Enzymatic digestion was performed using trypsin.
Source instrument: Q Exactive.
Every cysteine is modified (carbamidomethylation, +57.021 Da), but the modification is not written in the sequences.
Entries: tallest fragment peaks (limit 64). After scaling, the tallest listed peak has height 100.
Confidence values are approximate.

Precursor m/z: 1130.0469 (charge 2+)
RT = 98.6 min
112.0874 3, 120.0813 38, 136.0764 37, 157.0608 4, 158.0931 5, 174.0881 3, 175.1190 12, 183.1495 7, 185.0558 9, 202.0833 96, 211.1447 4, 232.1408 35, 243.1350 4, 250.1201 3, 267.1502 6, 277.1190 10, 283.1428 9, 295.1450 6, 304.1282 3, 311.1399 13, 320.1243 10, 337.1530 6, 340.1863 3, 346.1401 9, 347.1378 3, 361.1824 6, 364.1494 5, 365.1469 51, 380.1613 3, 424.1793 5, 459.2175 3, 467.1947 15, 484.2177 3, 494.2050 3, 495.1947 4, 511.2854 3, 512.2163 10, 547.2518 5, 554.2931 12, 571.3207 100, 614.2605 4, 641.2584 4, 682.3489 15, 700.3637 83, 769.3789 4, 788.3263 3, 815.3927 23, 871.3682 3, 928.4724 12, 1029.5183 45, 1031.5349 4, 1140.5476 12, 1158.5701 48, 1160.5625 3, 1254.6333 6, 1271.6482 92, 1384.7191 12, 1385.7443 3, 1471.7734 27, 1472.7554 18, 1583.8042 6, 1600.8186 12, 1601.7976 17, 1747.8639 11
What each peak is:
175.1190 y1 +R
232.1408 y2 +G
361.1824 y3 +E
571.3207 y5 +PL
700.3637 y6 +E
815.3927 y7 +D
928.4724 y8 +L
1029.5183 y9 +T
1158.5701 y10 +E
1271.6482 y11 +L
1384.7191 y12 +I
1471.7734 y13 +S
1600.8186 y14 +E
1747.8639 y15 +F
202.0833 b2 +SN
365.1469 b3 +Y
512.2163 b4 +F
788.3263 b6 +FE
158.0931 y1-NH3
554.2931 y5-NH3
682.3489 y6-H2O
1140.5476 y10-H2O
1254.6333 y11-NH3
1583.8042 y14-NH3
185.0558 b2-NH3
347.1378 b3-H2O
494.2050 b4-H2O
495.1947 b4-NH3
174.0881 a2
337.1530 a3
484.2177 a4
183.1495 int(PL-CO)
211.1447 int(PL)
243.1350 int(LE)
267.1502 int(FF-CO)
277.1190 int(FE)
283.1428 int(YF-CO)
295.1450 int(FF)
311.1399 int(YF)
340.1863 int(EPL)
346.1401 int(FES-H2O)
364.1494 int(FES)
112.0874 R-NH3 immonium
120.0813 F immonium
136.0764 Y immonium
Rank 1: SNYFFESILETLDEPLEGR
Match probability: 99%
Chemical formula: C102H151N23O35
Precursor mass error: +2.2 ppm
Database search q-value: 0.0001
Precursor neutral mass: 2258.079 Da
Order not fixed by the main ion series: S1-N2, P15-L16